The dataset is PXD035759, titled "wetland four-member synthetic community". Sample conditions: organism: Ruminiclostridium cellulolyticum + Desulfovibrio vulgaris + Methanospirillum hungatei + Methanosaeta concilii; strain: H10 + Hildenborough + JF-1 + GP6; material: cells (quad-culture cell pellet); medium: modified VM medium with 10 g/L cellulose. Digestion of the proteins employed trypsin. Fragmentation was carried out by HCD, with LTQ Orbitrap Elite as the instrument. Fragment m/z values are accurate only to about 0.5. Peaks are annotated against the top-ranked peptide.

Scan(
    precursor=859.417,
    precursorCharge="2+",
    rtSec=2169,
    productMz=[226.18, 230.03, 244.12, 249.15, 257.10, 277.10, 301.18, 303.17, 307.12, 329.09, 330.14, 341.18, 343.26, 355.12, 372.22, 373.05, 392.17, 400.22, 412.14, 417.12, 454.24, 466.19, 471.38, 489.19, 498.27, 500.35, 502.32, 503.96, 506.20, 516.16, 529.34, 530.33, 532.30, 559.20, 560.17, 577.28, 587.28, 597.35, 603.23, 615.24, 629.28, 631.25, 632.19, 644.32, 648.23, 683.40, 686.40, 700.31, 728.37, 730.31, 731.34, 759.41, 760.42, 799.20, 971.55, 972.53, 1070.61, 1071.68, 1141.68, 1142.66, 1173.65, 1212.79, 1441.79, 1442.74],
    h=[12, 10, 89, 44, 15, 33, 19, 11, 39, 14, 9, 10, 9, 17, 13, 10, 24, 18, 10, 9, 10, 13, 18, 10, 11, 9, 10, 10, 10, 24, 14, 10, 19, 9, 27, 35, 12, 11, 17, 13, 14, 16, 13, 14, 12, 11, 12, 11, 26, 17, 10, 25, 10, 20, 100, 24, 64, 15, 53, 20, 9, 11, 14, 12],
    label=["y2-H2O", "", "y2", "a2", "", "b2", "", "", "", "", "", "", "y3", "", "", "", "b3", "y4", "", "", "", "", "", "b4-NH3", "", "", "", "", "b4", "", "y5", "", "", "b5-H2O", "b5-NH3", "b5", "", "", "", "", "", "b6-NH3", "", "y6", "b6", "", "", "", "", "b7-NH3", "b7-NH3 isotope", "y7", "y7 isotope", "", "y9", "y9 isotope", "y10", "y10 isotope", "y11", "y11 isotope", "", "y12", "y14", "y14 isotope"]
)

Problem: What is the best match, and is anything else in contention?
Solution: {"FEDNAAVIVDDEGVPK": 0.99}

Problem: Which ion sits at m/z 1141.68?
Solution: The annotation at m/z 1141.68 is y11, which stands for the last 11 residues (AVIVDDEGVPK), charge 1+.